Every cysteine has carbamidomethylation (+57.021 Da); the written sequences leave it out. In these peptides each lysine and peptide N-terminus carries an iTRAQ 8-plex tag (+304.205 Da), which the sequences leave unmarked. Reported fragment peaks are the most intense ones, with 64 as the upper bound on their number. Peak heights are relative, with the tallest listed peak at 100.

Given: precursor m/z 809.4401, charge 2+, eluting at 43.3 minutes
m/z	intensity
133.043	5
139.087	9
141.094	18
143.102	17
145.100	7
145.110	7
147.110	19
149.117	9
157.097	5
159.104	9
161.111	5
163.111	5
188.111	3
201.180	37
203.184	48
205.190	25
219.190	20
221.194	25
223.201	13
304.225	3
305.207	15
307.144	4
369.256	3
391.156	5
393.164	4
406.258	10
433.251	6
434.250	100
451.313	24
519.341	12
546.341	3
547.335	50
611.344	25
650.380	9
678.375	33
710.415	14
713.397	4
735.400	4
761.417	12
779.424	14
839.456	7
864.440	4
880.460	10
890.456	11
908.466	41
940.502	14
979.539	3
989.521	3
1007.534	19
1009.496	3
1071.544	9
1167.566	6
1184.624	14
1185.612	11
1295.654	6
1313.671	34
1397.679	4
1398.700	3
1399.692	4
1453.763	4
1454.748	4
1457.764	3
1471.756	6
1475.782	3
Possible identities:
  ELMTEVCK (99%)
Modifications: only the fixed ones
Chemical formula: C55[13C]14H120N16[15N]2O21S2
Monoisotopic mass: 1616.8727 Da
Intensity explained: 50%
Observed mass: 1616.866 Da
Peak labels: b1 at 434.250, b2 at 547.335, b5 at 908.466, b3 at 678.375, y2 at 611.344, y1 at 451.313, b6 at 1007.534, y3 at 710.415, y5 at 940.502, y7 at 1184.624, b4 at 779.424, b4-18 at 761.417, a2 at 519.341, b5-18 at 890.456, a1 at 406.258, y6 at 1071.544, a3 at 650.380, y4 at 839.456, b7 at 1167.566, imm. C(cam) at 133.043, b6-18 at 989.521, a6 at 979.539

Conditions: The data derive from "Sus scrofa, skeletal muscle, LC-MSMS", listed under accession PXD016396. The biological source of the sample is Sus scrofa domesticus. Weaned piglets were fed a control diet (1.31% lysine), a lysine-deficient diet (0.83%), or a lysine-deficient diet followed by rescue with the control level, to test whether satellite cells and the mTORC1 pathway mediate lysine-driven muscle growth. Longissimus dorsi muscle from day 28 was analysed by 8-plex iTRAQ proteomics, with the three diet groups multiplexed in each run. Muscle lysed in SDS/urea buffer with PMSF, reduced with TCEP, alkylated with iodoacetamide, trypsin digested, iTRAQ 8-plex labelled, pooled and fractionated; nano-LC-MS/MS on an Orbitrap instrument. The sample: run type: fraction series; strain: Duroc x Landrace x Large White crossbred; material: longissimus dorsi skeletal muscle; multiplexed diets: control (1.31% lysine), lysine deficiency (0.83% lysine), lysine rescue, pooled reference; fraction: 10. Proteins were cut into peptides with trypsin. The measurements used Orbitrap Fusion as the mass spectrometer and HCD for fragmentation.